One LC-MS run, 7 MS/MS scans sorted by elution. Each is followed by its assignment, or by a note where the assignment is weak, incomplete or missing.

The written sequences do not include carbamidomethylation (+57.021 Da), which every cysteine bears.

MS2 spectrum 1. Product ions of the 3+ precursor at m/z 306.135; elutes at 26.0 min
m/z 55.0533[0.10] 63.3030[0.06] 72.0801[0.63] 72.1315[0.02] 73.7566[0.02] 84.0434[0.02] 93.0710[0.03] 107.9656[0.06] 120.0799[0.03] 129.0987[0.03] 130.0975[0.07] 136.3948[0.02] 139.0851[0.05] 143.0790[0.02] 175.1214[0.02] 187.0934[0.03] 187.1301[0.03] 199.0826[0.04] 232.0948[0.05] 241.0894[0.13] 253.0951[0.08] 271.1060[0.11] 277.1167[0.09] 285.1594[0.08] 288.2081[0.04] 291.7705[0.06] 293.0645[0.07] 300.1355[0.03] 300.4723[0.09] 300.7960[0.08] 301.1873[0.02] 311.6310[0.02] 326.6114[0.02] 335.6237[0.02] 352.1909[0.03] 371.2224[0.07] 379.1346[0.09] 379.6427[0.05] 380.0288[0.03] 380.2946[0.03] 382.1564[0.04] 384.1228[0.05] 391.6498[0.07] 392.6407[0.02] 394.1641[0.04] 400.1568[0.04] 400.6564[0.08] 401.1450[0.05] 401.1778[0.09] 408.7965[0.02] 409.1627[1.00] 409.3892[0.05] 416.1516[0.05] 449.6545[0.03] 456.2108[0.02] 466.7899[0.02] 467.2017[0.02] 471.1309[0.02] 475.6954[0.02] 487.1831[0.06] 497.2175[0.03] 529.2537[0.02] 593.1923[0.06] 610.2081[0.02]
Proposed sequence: VFEDGVGR plus a calcium ion in place of two protons (+37.947 Da), site not determined
ID confidence: 60%
Matched peaks:
m/z 55.0533[0.10][unassigned] 63.3030[0.06][unassigned] 72.0801[0.63][immonium V] 72.1315[0.02][unassigned] 73.7566[0.02][unassigned] 84.0434[0.02][immonium E-H2O] 93.0710[0.03][unassigned] 107.9656[0.06][unassigned] 120.0799[0.03][immonium F] 129.0987[0.03][unassigned] 130.0975[0.07][unassigned] 136.3948[0.02][unassigned] 139.0851[0.05][unassigned] 143.0790[0.02][unassigned] 175.1214[0.02][y1] 187.0934[0.03][unassigned] 187.1301[0.03][unassigned] 199.0826[0.04][unassigned] 232.0948[0.05][unassigned] 241.0894[0.13][unassigned] 253.0951[0.08][unassigned] 271.1060[0.11][y5++] 277.1167[0.09][int. FE] 285.1594[0.08][unassigned] 288.2081[0.04][unassigned] 291.7705[0.06][unassigned] 293.0645[0.07][unassigned] 300.1355[0.03][unassigned] 300.4723[0.09][unassigned] 300.7960[0.08][unassigned] 301.1873[0.02][unassigned] 311.6310[0.02][unassigned] 326.6114[0.02][unassigned] 335.6237[0.02][y6++] 352.1909[0.03][unassigned] 371.2224[0.07][unassigned] 379.1346[0.09][unassigned] 379.6427[0.05][unassigned] 380.0288[0.03][unassigned] 380.2946[0.03][unassigned] 382.1564[0.04][unassigned] 384.1228[0.05][unassigned] 391.6498[0.07][unassigned] 392.6407[0.02][unassigned] 394.1641[0.04][unassigned] 400.1568[0.04][y7-H2O++] 400.6564[0.08][unassigned] 401.1450[0.05][unassigned] 401.1778[0.09][unassigned] 408.7965[0.02][unassigned] 409.1627[1.00][y7++] 409.3892[0.05][unassigned] 416.1516[0.05][unassigned] 449.6545[0.03][unassigned] 456.2108[0.02][unassigned] 466.7899[0.02][unassigned] 467.2017[0.02][unassigned] 471.1309[0.02][unassigned] 475.6954[0.02][unassigned] 487.1831[0.06][unassigned] 497.2175[0.03][unassigned] 529.2537[0.02][unassigned] 593.1923[0.06][unassigned] 610.2081[0.02][unassigned]

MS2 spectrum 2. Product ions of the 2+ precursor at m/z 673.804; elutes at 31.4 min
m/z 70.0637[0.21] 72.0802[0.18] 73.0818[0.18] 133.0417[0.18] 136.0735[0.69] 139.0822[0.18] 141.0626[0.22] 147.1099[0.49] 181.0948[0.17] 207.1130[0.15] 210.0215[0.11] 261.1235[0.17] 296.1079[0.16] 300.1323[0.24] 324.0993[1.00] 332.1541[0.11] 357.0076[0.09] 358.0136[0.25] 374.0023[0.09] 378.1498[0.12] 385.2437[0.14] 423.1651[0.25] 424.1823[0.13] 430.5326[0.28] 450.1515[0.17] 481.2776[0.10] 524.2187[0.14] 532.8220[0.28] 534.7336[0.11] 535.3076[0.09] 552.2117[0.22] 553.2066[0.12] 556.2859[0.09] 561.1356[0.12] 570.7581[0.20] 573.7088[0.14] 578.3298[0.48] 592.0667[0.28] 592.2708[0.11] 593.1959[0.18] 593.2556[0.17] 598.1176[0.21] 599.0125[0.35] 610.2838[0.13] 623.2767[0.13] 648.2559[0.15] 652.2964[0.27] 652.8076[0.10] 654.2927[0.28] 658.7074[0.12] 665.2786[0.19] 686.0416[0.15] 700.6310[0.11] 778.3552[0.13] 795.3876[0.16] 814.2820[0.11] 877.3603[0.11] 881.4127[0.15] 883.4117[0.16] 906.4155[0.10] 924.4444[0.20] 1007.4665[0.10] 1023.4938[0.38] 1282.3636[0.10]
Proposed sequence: YCVEGCPYK[Carbamyl]K
ID confidence: 85%
Matched peaks:
m/z 70.0637[0.21][immonium P] 72.0802[0.18][immonium V] 73.0818[0.18][unassigned] 133.0417[0.18][immonium C(cam)] 136.0735[0.69][immonium Y] 139.0822[0.18][unassigned] 141.0626[0.22][unassigned] 147.1099[0.49][y1] 181.0948[0.17][unassigned] 207.1130[0.15][unassigned] 210.0215[0.11][unassigned] 261.1235[0.17][unassigned] 296.1079[0.16][a2] 300.1323[0.24][unassigned] 324.0993[1.00][b2] 332.1541[0.11][unassigned] 357.0076[0.09][unassigned] 358.0136[0.25][unassigned] 374.0023[0.09][unassigned] 378.1498[0.12][unassigned] 385.2437[0.14][unassigned] 423.1651[0.25][b3] 424.1823[0.13][unassigned] 430.5326[0.28][unassigned] 450.1515[0.17][unassigned] 481.2776[0.10][y3] 524.2187[0.14][a4] 532.8220[0.28][unassigned] 534.7336[0.11][unassigned] 535.3076[0.09][unassigned] 552.2117[0.22][b4] 553.2066[0.12][unassigned] 556.2859[0.09][unassigned] 561.1356[0.12][unassigned] 570.7581[0.20][unassigned] 573.7088[0.14][unassigned] 578.3298[0.48][y4] 592.0667[0.28][unassigned] 592.2708[0.11][y9++] 593.1959[0.18][unassigned] 593.2556[0.17][unassigned] 598.1176[0.21][unassigned] 599.0125[0.35][unassigned] 610.2838[0.13][unassigned] 623.2767[0.13][unassigned] 648.2559[0.15][unassigned] 652.2964[0.27][unassigned] 652.8076[0.10][unassigned] 654.2927[0.28][unassigned] 658.7074[0.12][unassigned] 665.2786[0.19][parent-NH3++] 686.0416[0.15][unassigned] 700.6310[0.11][unassigned] 778.3552[0.13][y6-NH3] 795.3876[0.16][y6] 814.2820[0.11][unassigned] 877.3603[0.11][unassigned] 881.4127[0.15][unassigned] 883.4117[0.16][unassigned] 906.4155[0.10][y7-H2O] 924.4444[0.20][unassigned] 1007.4665[0.10][unassigned] 1023.4938[0.38][y8] 1282.3636[0.10][unassigned]

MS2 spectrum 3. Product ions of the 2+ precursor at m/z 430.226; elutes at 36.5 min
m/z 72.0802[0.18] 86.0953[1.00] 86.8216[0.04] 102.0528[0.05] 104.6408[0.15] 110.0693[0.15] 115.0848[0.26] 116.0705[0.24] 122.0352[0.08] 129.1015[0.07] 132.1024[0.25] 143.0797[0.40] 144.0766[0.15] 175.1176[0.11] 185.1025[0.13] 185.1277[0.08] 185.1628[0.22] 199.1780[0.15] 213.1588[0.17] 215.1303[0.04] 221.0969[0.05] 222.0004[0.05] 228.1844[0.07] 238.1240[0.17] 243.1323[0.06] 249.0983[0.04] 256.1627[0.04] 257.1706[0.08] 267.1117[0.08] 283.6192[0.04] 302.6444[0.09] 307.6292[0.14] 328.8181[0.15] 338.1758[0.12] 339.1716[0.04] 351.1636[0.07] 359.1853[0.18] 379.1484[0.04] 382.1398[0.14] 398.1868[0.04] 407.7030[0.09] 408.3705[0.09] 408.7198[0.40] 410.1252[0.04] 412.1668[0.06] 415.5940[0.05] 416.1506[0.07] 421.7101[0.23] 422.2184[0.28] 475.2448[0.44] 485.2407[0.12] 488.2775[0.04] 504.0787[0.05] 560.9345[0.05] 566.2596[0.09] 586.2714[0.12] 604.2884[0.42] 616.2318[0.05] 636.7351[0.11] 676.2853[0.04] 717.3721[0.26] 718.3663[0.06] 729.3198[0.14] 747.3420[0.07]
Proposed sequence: AALEHYR
ID confidence: 95%
Matched peaks:
m/z 72.0802[0.18][unassigned] 86.0953[1.00][immonium L/I] 86.8216[0.04][unassigned] 102.0528[0.05][immonium E] 104.6408[0.15][unassigned] 110.0693[0.15][immonium H] 115.0848[0.26][a2] 116.0705[0.24][unassigned] 122.0352[0.08][unassigned] 129.1015[0.07][unassigned] 132.1024[0.25][unassigned] 143.0797[0.40][b2] 144.0766[0.15][unassigned] 175.1176[0.11][y1] 185.1025[0.13][unassigned] 185.1277[0.08][int. AL] 185.1628[0.22][unassigned] 199.1780[0.15][unassigned] 213.1588[0.17][unassigned] 215.1303[0.04][unassigned] 221.0969[0.05][unassigned] 222.0004[0.05][unassigned] 228.1844[0.07][unassigned] 238.1240[0.17][unassigned] 243.1323[0.06][int. LE] 249.0983[0.04][unassigned] 256.1627[0.04][b3] 257.1706[0.08][unassigned] 267.1117[0.08][unassigned] 283.6192[0.04][unassigned] 302.6444[0.09][y4++] 307.6292[0.14][unassigned] 328.8181[0.15][unassigned] 338.1758[0.12][y2] 339.1716[0.04][unassigned] 351.1636[0.07][unassigned] 359.1853[0.18][y5++] 379.1484[0.04][unassigned] 382.1398[0.14][unassigned] 398.1868[0.04][unassigned] 407.7030[0.09][unassigned] 408.3705[0.09][unassigned] 408.7198[0.40][unassigned] 410.1252[0.04][unassigned] 412.1668[0.06][unassigned] 415.5940[0.05][unassigned] 416.1506[0.07][unassigned] 421.7101[0.23][parent-NH3++] 422.2184[0.28][unassigned] 475.2448[0.44][y3] 485.2407[0.12][unassigned] 488.2775[0.04][unassigned] 504.0787[0.05][unassigned] 560.9345[0.05][unassigned] 566.2596[0.09][unassigned] 586.2714[0.12][y4-H2O] 604.2884[0.42][y4] 616.2318[0.05][unassigned] 636.7351[0.11][unassigned] 676.2853[0.04][unassigned] 717.3721[0.26][y5] 718.3663[0.06][unassigned] 729.3198[0.14][unassigned] 747.3420[0.07][unassigned]

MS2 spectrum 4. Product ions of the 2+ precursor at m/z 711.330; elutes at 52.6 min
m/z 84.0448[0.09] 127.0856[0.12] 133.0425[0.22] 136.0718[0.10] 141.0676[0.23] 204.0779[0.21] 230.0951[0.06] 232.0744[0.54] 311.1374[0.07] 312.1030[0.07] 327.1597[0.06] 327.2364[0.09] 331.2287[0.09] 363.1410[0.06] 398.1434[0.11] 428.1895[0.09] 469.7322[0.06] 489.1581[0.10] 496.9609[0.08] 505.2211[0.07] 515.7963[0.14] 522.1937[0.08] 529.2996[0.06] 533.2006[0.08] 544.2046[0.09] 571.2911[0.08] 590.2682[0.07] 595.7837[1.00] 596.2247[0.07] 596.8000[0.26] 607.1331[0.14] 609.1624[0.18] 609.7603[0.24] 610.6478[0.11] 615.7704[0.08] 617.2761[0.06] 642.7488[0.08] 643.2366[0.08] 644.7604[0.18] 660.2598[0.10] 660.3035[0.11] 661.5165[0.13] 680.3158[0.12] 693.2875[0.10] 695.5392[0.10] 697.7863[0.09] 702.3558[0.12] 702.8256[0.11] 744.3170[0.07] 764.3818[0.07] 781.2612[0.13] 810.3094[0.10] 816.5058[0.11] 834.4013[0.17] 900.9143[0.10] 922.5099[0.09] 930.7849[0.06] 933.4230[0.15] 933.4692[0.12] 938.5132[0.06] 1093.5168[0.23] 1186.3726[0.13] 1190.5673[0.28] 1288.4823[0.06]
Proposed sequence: CAPCVAQMESLR
ID confidence: 35%
Matched peaks:
m/z 84.0448[0.09][immonium E-H2O] 127.0856[0.12][unassigned] 133.0425[0.22][a1] 136.0718[0.10][unassigned] 141.0676[0.23][unassigned] 204.0779[0.21][a2] 230.0951[0.06][unassigned] 232.0744[0.54][b2] 311.1374[0.07][unassigned] 312.1030[0.07][unassigned] 327.1597[0.06][unassigned] 327.2364[0.09][unassigned] 331.2287[0.09][unassigned] 363.1410[0.06][unassigned] 398.1434[0.11][unassigned] 428.1895[0.09][unassigned] 469.7322[0.06][unassigned] 489.1581[0.10][b4] 496.9609[0.08][unassigned] 505.2211[0.07][unassigned] 515.7963[0.14][unassigned] 522.1937[0.08][unassigned] 529.2996[0.06][unassigned] 533.2006[0.08][unassigned] 544.2046[0.09][unassigned] 571.2911[0.08][unassigned] 590.2682[0.07][unassigned] 595.7837[1.00][y10++] 596.2247[0.07][unassigned] 596.8000[0.26][unassigned] 607.1331[0.14][unassigned] 609.1624[0.18][unassigned] 609.7603[0.24][unassigned] 610.6478[0.11][unassigned] 615.7704[0.08][unassigned] 617.2761[0.06][unassigned] 642.7488[0.08][unassigned] 643.2366[0.08][unassigned] 644.7604[0.18][unassigned] 660.2598[0.10][unassigned] 660.3035[0.11][unassigned] 661.5165[0.13][unassigned] 680.3158[0.12][unassigned] 693.2875[0.10][unassigned] 695.5392[0.10][unassigned] 697.7863[0.09][unassigned] 702.3558[0.12][unassigned] 702.8256[0.11][unassigned] 744.3170[0.07][unassigned] 764.3818[0.07][unassigned] 781.2612[0.13][unassigned] 810.3094[0.10][unassigned] 816.5058[0.11][unassigned] 834.4013[0.17][y7] 900.9143[0.10][unassigned] 922.5099[0.09][unassigned] 930.7849[0.06][unassigned] 933.4230[0.15][unassigned] 933.4692[0.12][y8] 938.5132[0.06][unassigned] 1093.5168[0.23][y9] 1186.3726[0.13][unassigned] 1190.5673[0.28][y10] 1288.4823[0.06][unassigned]

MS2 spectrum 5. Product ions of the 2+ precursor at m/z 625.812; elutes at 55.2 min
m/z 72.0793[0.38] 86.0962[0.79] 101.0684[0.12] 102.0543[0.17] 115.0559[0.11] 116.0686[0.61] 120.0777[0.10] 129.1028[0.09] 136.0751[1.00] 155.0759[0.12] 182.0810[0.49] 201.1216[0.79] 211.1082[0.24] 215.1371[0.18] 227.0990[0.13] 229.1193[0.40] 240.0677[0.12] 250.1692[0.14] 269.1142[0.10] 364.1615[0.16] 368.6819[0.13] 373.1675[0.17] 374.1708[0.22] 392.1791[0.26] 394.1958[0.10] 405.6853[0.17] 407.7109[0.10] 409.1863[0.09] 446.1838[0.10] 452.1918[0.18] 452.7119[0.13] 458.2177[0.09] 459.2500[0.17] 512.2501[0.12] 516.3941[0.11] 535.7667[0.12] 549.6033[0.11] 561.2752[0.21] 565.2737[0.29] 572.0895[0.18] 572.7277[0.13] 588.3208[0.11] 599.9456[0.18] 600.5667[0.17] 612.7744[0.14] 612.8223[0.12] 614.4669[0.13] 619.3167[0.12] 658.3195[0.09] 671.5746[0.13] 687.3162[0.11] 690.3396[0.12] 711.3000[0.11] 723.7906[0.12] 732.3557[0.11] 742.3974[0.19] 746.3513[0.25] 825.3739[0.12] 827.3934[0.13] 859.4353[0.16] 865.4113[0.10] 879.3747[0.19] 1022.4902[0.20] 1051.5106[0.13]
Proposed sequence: EVYIGQHELY
ID confidence: 90%
Matched peaks:
m/z 72.0793[0.38][immonium V] 86.0962[0.79][immonium L/I] 101.0684[0.12][unassigned] 102.0543[0.17][a1] 115.0559[0.11][unassigned] 116.0686[0.61][unassigned] 120.0777[0.10][unassigned] 129.1028[0.09][unassigned] 136.0751[1.00][immonium Y] 155.0759[0.12][unassigned] 182.0810[0.49][y1] 201.1216[0.79][a2] 211.1082[0.24][b2-H2O] 215.1371[0.18][unassigned] 227.0990[0.13][unassigned] 229.1193[0.40][b2] 240.0677[0.12][unassigned] 250.1692[0.14][unassigned] 269.1142[0.10][unassigned] 364.1615[0.16][unassigned] 368.6819[0.13][unassigned] 373.1675[0.17][unassigned] 374.1708[0.22][b3-H2O] 392.1791[0.26][b3] 394.1958[0.10][unassigned] 405.6853[0.17][b7-NH3++] 407.7109[0.10][unassigned] 409.1863[0.09][unassigned] 446.1838[0.10][unassigned] 452.1918[0.18][int. GQHE] 452.7119[0.13][unassigned] 458.2177[0.09][unassigned] 459.2500[0.17][unassigned] 512.2501[0.12][unassigned] 516.3941[0.11][unassigned] 535.7667[0.12][unassigned] 549.6033[0.11][unassigned] 561.2752[0.21][y4] 565.2737[0.29][unassigned] 572.0895[0.18][unassigned] 572.7277[0.13][unassigned] 588.3208[0.11][unassigned] 599.9456[0.18][unassigned] 600.5667[0.17][unassigned] 612.7744[0.14][unassigned] 612.8223[0.12][unassigned] 614.4669[0.13][unassigned] 619.3167[0.12][unassigned] 658.3195[0.09][unassigned] 671.5746[0.13][unassigned] 687.3162[0.11][unassigned] 690.3396[0.12][b6] 711.3000[0.11][unassigned] 723.7906[0.12][unassigned] 732.3557[0.11][unassigned] 742.3974[0.19][unassigned] 746.3513[0.25][y6] 825.3739[0.12][unassigned] 827.3934[0.13][b7] 859.4353[0.16][y7] 865.4113[0.10][unassigned] 879.3747[0.19][unassigned] 1022.4902[0.20][y8] 1051.5106[0.13][b9-H2O]

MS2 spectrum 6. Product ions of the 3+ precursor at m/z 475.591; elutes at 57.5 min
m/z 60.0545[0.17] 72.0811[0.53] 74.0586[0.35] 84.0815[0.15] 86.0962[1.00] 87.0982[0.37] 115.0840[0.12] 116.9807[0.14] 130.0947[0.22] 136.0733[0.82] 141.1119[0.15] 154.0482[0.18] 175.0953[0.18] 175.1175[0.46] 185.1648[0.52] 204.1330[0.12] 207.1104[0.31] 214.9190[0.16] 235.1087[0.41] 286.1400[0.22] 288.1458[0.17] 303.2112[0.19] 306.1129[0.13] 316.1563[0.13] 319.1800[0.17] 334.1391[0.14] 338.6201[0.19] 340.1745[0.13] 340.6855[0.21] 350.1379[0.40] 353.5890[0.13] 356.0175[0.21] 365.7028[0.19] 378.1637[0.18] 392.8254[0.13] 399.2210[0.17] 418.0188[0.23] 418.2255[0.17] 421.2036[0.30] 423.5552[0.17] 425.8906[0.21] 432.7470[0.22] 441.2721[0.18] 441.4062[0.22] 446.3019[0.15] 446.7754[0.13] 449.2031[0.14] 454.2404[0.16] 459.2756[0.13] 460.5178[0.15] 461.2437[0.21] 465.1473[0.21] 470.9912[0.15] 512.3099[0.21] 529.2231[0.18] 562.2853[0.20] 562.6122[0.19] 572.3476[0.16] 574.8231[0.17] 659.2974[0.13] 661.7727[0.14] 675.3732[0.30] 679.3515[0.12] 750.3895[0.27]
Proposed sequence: YADVILASM[Oxidation]VK[Carbamyl]R
ID confidence: 90%
Matched peaks:
m/z 60.0545[0.17][unassigned] 72.0811[0.53][immonium V] 74.0586[0.35][unassigned] 84.0815[0.15][unassigned] 86.0962[1.00][immonium L/I] 87.0982[0.37][unassigned] 115.0840[0.12][unassigned] 116.9807[0.14][unassigned] 130.0947[0.22][unassigned] 136.0733[0.82][immonium Y] 141.1119[0.15][unassigned] 154.0482[0.18][unassigned] 175.0953[0.18][unassigned] 175.1175[0.46][y1] 185.1648[0.52][unassigned] 204.1330[0.12][unassigned] 207.1104[0.31][a2] 214.9190[0.16][unassigned] 235.1087[0.41][b2] 286.1400[0.22][int. ADV] 288.1458[0.17][unassigned] 303.2112[0.19][unassigned] 306.1129[0.13][int. ASM[Oxidation]] 316.1563[0.13][unassigned] 319.1800[0.17][unassigned] 334.1391[0.14][unassigned] 338.6201[0.19][unassigned] 340.1745[0.13][unassigned] 340.6855[0.21][unassigned] 350.1379[0.40][b3] 353.5890[0.13][unassigned] 356.0175[0.21][unassigned] 365.7028[0.19][unassigned] 378.1637[0.18][unassigned] 392.8254[0.13][unassigned] 399.2210[0.17][int. ADVI] 418.0188[0.23][unassigned] 418.2255[0.17][unassigned] 421.2036[0.30][unassigned] 423.5552[0.17][unassigned] 425.8906[0.21][unassigned] 432.7470[0.22][unassigned] 441.2721[0.18][int. DVIL] 441.4062[0.22][unassigned] 446.3019[0.15][unassigned] 446.7754[0.13][unassigned] 449.2031[0.14][b4] 454.2404[0.16][unassigned] 459.2756[0.13][unassigned] 460.5178[0.15][unassigned] 461.2437[0.21][unassigned] 465.1473[0.21][unassigned] 470.9912[0.15][unassigned] 512.3099[0.21][unassigned] 529.2231[0.18][unassigned] 562.2853[0.20][b5] 562.6122[0.19][unassigned] 572.3476[0.16][unassigned] 574.8231[0.17][unassigned] 659.2974[0.13][unassigned] 661.7727[0.14][unassigned] 675.3732[0.30][b6] 679.3515[0.12][y5] 750.3895[0.27][y6]

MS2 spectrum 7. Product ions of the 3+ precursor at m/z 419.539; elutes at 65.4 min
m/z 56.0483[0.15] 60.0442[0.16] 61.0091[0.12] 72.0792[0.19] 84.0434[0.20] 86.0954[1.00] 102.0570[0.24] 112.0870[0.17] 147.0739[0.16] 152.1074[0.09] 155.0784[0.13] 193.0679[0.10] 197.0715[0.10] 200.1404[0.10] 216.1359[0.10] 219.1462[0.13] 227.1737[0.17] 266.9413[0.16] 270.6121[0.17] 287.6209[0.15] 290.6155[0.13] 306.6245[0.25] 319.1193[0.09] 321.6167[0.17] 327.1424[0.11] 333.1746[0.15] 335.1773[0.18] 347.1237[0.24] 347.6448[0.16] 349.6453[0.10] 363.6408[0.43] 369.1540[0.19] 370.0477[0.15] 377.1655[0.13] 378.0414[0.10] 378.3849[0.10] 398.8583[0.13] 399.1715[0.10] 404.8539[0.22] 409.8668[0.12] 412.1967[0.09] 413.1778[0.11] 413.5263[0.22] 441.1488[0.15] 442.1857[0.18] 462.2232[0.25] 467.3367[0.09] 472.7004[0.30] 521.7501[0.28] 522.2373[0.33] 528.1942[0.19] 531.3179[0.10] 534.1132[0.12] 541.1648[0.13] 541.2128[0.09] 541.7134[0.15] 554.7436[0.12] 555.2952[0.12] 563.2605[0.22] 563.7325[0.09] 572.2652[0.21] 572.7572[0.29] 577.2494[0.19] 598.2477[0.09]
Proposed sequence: none found

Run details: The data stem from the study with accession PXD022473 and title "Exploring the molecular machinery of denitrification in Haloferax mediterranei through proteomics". Taxon: Haloferax mediterranei ATCC 33500. Membrane pellet solubilised with Triton X-100, enriched by DEAE-Sepharose then Q-Sepharose; TCA precipitation, reduction, alkylation, trypsin in-solution digestion, C18 desalting; Agilent 1290 LC with AdvanceBio peptide mapping column, 6550 QTOF, positive ESI, Auto MS/MS top 20. Protease: trypsin. The fragmentation method was CID.